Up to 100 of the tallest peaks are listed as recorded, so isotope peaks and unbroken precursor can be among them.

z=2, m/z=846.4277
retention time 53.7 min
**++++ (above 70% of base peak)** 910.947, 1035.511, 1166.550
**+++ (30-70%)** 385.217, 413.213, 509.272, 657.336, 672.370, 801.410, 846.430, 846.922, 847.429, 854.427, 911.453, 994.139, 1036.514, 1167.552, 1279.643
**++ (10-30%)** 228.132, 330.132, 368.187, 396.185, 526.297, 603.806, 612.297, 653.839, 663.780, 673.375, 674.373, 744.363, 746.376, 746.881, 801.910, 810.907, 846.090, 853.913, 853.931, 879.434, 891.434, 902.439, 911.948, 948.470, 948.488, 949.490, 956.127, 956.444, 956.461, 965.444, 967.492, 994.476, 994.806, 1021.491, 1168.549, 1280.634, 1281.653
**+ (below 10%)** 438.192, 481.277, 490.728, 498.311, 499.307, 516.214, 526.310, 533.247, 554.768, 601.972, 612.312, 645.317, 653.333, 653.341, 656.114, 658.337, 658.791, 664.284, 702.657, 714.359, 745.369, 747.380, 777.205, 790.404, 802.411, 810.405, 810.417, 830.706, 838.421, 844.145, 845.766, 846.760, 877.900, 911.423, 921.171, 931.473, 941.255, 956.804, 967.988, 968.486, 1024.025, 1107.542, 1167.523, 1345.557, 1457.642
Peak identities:
672.37 → y6+
801.41 → y7+
948.47 → y8+
1035.51 → y9+
1166.55 → y10+
1279.64 → y11+
413.21 → b5+
526.30 → b6+
657.34 → b7+
744.36 → b8+
891.43 → b9+
396.19 → b5-NH3+
509.27 → b6-NH3+
385.22 → a5+
658.34 → b7+ isotope
673.38 → y6+ isotope
674.37 → y6+ 2nd isotope
745.37 → b8+ isotope
802.41 → y7+ isotope
1036.51 → y9+ isotope
1167.55 → y10+ isotope
1168.55 → y10+ 2nd isotope
Peptide call: GGANIIMSFEPSEAIR
P(correct): 0.90
Backbone bonds with an ion: 6 of 15
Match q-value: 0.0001
Source protein: Indolepyruvate oxidoreductase subunit IorB (NEF87_005011, A0ABY6HZF7)
Protein positions: 69-84
Neutral mass: 1690.841 Da
Residues the ladder does not order: G1-I5, P11-R16

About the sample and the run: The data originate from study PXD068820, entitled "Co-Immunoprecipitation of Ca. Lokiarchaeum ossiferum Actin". The sample was obtained from Candidatus Lokiarchaeum ossiferum. Sample conditions: material: formaldehyde-crosslinked cell lysate; treatment: anti-Lokiactin antibody pull-down; extract: immunoprecipitation, on-bead digest. The digest was prepared with trypsin. The instrument used was timsTOF HT.